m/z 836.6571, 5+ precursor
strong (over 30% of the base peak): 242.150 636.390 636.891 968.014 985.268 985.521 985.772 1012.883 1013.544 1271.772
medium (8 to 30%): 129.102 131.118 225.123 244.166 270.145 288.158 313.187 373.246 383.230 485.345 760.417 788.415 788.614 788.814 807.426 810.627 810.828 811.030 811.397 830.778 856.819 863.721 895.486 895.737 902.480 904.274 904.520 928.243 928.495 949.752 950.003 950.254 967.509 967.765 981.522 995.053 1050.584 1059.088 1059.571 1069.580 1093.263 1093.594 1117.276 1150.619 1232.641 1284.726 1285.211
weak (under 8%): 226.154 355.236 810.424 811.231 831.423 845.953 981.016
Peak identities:
- 129.10: y1-H2O
- 225.12: b2-NH3
- 226.15: y2-H2O
- 242.15: b2
- 244.17: y2
- 313.19: b3
- 810.42: y14²⁺
- 845.95: y15²⁺
- 856.82: y23³⁺
- 902.48: y16²⁺
- 995.05: y18²⁺
- 1012.88: y27³⁺
- 1050.58: y28³⁺
- 1059.09: y19²⁺
- 1069.58: y29³⁺
- 1093.26: y30³⁺
- 1093.59: y30³⁺ isotope
- 1150.62: y32³⁺
- 1284.73: y23²⁺
Match: IQAASMQTAAGIPKQDPQLIKGKLANGLTYFIRPNAEPK
ID confidence: very likely
PTMs: none; Theoretical neutral mass: 4178.2674 Da; Cleavages seen: 14 of 38; Taxon: Akkermansia muciniphila; Order not shown by the fragments: I1-Q2, A4-Q7, T8-A9, P13-D16, P17-I20, G22-K23, N26-E37, P38-K39

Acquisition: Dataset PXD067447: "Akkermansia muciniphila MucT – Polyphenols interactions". The origin of the sample is Akkermansia muciniphila ATCC BAA-835. Sample conditions: strain: MucT (ATCC BAA-835); material: cells; medium: basal medium; treatment: vehicle control; time: 12 h. Enzymatic digestion was performed using trypsin. Data were collected with HCD fragmentation on Orbitrap Exploris 480.